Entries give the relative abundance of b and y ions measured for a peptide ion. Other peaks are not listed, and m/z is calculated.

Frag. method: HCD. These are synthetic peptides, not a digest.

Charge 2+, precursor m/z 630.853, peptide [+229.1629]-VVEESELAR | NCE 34
175.12	999	y1
246.16	90	y2
329.24	759	b1
359.24	509	y3
428.31	320	b2
488.28	50	y4
557.35	440	b3
575.31	480	y5
686.39	440	b4
704.36	380	y6
773.42	230	b5
833.40	260	y7
902.47	849	b6
932.47	699	y8
1015.55	310	b7
1086.59	350	b8

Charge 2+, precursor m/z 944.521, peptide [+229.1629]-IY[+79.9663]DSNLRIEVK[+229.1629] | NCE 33
343.25	350	b1
376.28	769	y1
475.34	440	y2
586.28	210	b2
594.37	509	y8++
604.39	220	y3
651.88	50	y9++
701.31	999	b3
707.35	120	b9++
717.47	220	y4
756.89	160	b10++
773.40	70	y10++
902.39	90	b5
986.66	50	y6
1015.47	50	b6
1100.70	50	y7
1171.57	100	b7
1187.73	549	y8
1302.76	80	y9
1413.70	130	b9
1512.77	90	b10
1545.79	70	y10

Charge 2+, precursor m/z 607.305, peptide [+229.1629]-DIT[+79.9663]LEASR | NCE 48
175.12	959	y1
262.15	120	y2
333.19	450	y3
345.20	999	b1
458.28	260	b2
462.23	90	y4
575.31	120	y5

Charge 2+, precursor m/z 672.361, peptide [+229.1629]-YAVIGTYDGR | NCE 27
175.12	90	y1
232.14	999	y2
347.17	20	y3
393.23	190	b1
464.27	220	b2
510.23	20	y4
563.34	300	b3
611.28	10	y5
668.30	100	y6
676.42	180	b4

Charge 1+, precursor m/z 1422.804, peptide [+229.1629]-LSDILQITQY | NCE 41
343.25	90	b1
430.29	60	b2
545.31	999	b3
658.40	230	b4
771.48	140	b5
899.54	80	b6

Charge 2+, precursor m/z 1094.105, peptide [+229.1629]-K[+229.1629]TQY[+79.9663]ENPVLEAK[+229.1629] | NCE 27
376.28	719	y1
447.31	999	y2
576.36	460	y3
587.43	629	b1
688.48	170	b2
689.44	340	y4
816.53	100	b3
870.95	130	b10++
885.56	440	y6
906.47	110	b11++
999.60	200	y7
1188.61	250	b5
1302.65	370	b6
1498.77	230	b8
1499.73	180	y10
1600.78	380	y11
1611.85	260	b9
1740.90	290	b10
1811.93	220	b11

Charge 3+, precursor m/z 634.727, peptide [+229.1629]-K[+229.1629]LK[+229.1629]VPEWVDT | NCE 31
120.07	172	y1
235.09	344	y2
294.22	69	b1++
334.16	34	y3
520.24	34	y4
529.39	344	b3++
578.92	999	b4++
691.97	654	b6++
746.34	138	y6
785.01	620	b7++
834.54	310	b8++
892.06	172	b9++

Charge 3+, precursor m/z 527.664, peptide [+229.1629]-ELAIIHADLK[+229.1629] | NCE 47
359.21	230	b1
376.28	160	y1
406.75	20	y5++
472.30	410	b2
489.36	250	y2
543.33	999	b3
604.39	120	y3
656.42	430	b4
675.42	150	y4
769.50	80	b5
812.48	30	y5

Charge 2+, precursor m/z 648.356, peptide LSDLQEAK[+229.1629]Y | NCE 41
182.08	130	y1
201.12	639	b2
316.15	789	b3
539.34	709	y2
557.82	80	b8++
610.38	999	y3
739.42	869	y4
867.48	420	y5
980.56	90	y6
1095.59	40	y7

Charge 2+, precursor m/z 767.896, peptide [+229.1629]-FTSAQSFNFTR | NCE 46
175.12	999	y1
276.17	200	y2
377.24	629	b1
423.24	140	y3
478.29	390	b2
565.32	739	b3
636.36	659	b4
684.35	70	y5
764.41	460	b5
771.38	80	y6
851.45	260	b6
899.44	20	y7
998.51	30	b7
1057.51	70	y9
1112.56	40	b8
1158.55	50	y10

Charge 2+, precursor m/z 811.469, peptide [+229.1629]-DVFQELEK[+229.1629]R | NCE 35
175.12	410	y1
345.20	999	b1
387.76	60	y4++
444.27	450	b2
516.31	50	y6++
532.38	619	y2
589.84	80	y7++
591.33	320	b3
639.37	709	y8++
661.42	60	y3
719.39	250	b4
724.41	200	b8++
774.50	220	y4
848.44	340	b5
903.55	90	y5
961.52	140	b6
1031.60	120	y6
1090.56	190	b7
1178.67	170	y7
1277.74	190	y8

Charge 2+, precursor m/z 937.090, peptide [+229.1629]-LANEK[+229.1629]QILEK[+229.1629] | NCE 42
343.25	869	b1
376.28	999	y1
414.29	500	b2
505.32	430	y2
507.82	90	b5++
528.33	420	b3
571.85	290	b6++
608.91	90	y6++
618.40	450	y3
628.39	120	b7++
657.38	460	b4
684.93	30	b8++
730.45	40	y8++
731.49	240	y4
765.97	40	y9++
859.55	220	y5
1014.63	350	b5
1142.69	460	b6
1216.80	80	y6
1255.78	160	b7
1368.86	80	b8
1459.89	50	y8
1497.90	50	b9
1530.93	30	y9

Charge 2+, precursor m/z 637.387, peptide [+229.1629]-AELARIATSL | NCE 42
132.10	291	y1
219.13	708	y2
301.21	527	b1
320.18	83	y3
385.74	985	b5++
430.25	930	b2
442.28	83	b6++
477.80	125	b7++
528.32	139	b8++
543.33	999	b3
571.84	236	b9++
614.37	541	b4
660.40	55	y6
731.44	166	y7
770.47	28	b5
844.53	264	y8
883.56	14	b6
973.57	166	y9

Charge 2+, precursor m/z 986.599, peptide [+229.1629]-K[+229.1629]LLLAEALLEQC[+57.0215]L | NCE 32
132.10	20	y1
292.13	490	y2
420.19	140	y3
549.23	20	y4
563.88	350	b6++
587.43	80	b1
599.40	999	b7++
655.94	829	b8++
662.32	20	y5
700.51	40	b2
712.49	240	b9++
777.01	240	b10++
813.60	60	b3
841.04	90	b11++
921.05	20	b12++
926.68	70	b4
997.72	60	b5
1126.76	80	b6
1197.80	100	b7
1310.88	90	b8
1423.97	30	b9
1553.01	10	b10